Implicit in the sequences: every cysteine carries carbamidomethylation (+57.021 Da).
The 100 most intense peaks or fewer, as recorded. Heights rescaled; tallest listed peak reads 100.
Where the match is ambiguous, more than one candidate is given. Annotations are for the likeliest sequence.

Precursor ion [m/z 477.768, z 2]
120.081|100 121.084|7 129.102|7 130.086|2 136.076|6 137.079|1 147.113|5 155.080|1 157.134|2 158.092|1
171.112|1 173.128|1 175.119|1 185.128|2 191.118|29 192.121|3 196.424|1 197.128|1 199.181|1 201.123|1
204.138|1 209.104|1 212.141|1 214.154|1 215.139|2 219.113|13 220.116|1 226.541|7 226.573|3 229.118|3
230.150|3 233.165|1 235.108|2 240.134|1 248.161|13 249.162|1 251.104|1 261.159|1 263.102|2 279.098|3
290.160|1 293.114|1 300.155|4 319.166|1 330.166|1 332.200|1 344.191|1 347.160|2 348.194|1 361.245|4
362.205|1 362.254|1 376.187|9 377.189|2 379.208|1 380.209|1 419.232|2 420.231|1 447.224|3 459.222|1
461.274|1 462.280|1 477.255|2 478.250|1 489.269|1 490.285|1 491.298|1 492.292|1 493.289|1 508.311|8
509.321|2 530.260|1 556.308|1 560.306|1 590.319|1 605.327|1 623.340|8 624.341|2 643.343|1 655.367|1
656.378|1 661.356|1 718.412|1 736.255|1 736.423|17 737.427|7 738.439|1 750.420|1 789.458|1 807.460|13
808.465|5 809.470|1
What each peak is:
m/z 147.113: y1+ +K
m/z 248.161: y2+ +T
m/z 361.245: y3+ +L
m/z 508.311: y4+ +F
m/z 623.340: y5+ +D
m/z 736.423: y6+ +L
m/z 807.460: y7+ +A
m/z 219.113: b2+ +FA
m/z 332.200: b3+ +L
m/z 447.224: b4+ +D
m/z 129.102: y1-H2O+
m/z 130.086: y1-NH3+
m/z 230.150: y2-H2O+
m/z 605.327: y5-H2O+
m/z 718.412: y6-H2O+
m/z 789.458: y7-H2O+
m/z 191.118: a2+
m/z 419.232: a4+
m/z 157.134: int AL-CO
m/z 185.128: int AL
m/z 197.128: int LT-H2O
m/z 201.123: int LD-CO
m/z 215.139: int LT
m/z 229.118: int LD
m/z 233.165: int FL-CO
m/z 235.108: int DF-CO
m/z 261.159: int FL
m/z 263.102: int DF
m/z 300.155: int ALD
m/z 362.205: int FLT
m/z 376.187: int LDF
m/z 489.269: int LDFL
m/z 120.081: immonium F
m/z 121.084: immonium F iso1
m/z 192.121: a2+ iso1
m/z 220.116: b2+ iso1
m/z 249.162: y2+ iso1
m/z 377.189: int LDF iso1
m/z 420.231: a4+ iso1
m/z 624.341: y5+ iso1
m/z 737.427: y6+ iso1
m/z 808.465: y7+ iso1
m/z 809.470: y7+ iso2
Candidates:
1. FALDFLTK (confidence 0.99)
PTMs: none; Formula: C47H71N9O12; Theoretical neutral mass: 953.5222 Da; Share of listed intensity explained: 85%; Bond coverage: 7 of 7; Taxon: Fervidobacterium pennivorans; Measured neutral mass: 953.521 Da; Order not shown by the fragments: none

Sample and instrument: The sample originates from Fervidobacterium pennivorans DSM 9078. Conditions of this sample: strain: DSM 9078; genome: CP003260. The proteins underwent trypsin digestion. Spectrometer: Orbitrap Exploris 480.